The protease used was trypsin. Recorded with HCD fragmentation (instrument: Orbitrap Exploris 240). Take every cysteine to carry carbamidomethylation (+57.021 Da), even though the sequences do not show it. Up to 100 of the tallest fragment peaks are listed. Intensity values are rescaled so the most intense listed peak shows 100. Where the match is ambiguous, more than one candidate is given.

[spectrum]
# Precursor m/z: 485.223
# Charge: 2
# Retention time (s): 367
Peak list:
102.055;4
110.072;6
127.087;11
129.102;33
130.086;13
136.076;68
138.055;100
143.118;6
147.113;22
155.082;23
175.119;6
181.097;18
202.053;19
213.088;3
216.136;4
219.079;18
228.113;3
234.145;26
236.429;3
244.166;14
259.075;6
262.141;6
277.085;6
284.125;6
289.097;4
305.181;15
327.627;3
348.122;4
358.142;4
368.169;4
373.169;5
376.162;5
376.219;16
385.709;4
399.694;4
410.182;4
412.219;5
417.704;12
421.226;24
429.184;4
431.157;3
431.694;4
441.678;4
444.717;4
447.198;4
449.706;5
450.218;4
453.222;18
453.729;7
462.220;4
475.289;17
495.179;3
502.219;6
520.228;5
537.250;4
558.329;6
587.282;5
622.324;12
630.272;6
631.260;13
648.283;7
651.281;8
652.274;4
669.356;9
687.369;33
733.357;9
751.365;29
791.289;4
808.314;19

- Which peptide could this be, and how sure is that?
  AM(ox)EM(ox)VAASK
ID confidence: firm
Alternatives: none found

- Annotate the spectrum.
  y1 (147.113); y2 (234.145); y3 (305.181); y4 (376.219); y5 (475.289); y6 (622.324); y7 (751.365); y8(2+) (449.706); b2 (219.079); b3 (348.122); y1-H2O (129.102); y1-NH3 (130.086); y2-H2O (216.136); y6-CH4SO (558.329); y7-CH4SO (687.369); y7-H2O (733.357); y8-CH4SO(2+) (417.704); b2-CH4SO (155.082); b3-CH4SO (284.125); b4-CH4SO (431.157); p-CH4SO(2+) (453.222); imm(E) (102.055)